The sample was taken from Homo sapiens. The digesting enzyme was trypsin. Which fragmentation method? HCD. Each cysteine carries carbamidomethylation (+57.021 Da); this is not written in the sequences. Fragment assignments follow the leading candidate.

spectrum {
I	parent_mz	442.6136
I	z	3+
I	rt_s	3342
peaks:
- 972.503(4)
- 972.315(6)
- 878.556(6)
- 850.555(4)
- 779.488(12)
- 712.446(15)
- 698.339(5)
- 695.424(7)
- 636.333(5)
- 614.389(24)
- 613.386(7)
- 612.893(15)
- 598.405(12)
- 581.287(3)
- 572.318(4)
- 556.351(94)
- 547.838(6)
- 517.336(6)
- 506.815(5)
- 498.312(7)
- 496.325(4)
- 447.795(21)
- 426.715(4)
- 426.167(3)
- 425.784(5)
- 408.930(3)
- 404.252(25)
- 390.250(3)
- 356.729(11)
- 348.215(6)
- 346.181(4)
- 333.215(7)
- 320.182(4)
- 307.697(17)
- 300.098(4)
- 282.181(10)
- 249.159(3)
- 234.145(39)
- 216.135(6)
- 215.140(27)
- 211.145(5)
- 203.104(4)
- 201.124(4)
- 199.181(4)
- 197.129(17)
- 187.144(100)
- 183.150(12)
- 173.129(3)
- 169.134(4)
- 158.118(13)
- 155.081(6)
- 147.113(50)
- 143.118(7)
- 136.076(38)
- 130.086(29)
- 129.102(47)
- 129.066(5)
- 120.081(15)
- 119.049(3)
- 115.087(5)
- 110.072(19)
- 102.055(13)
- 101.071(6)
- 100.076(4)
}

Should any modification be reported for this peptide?
Modifications to report: none.

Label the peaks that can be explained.
129.102: y1-H2O, 130.086: y1-NH3, 147.113: y1, 183.150: PL-CO internal, 187.144: a2, 197.129: b2-H2O, 211.145: PL internal, 215.140: b2, 216.135: y2-H2O, 234.145: y2, 282.181: PLA internal, 307.697: y6(2+), 333.215: y3, 348.215: b6-NH3(2+), 356.729: b6(2+), 404.252: y4, 408.930: y11(3+), 498.312: VRKN internal, 506.815: y9(2+), 517.336: y5, 547.838: y10-NH3(2+), 556.351: y10(2+), 598.405: b5, 612.893: y11(2+), 614.389: y6, 695.424: b6-NH3, 712.446: b6

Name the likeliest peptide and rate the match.
TLVRKNPLAVSK
Probability correct: 0.99
Not ruled out: none in contention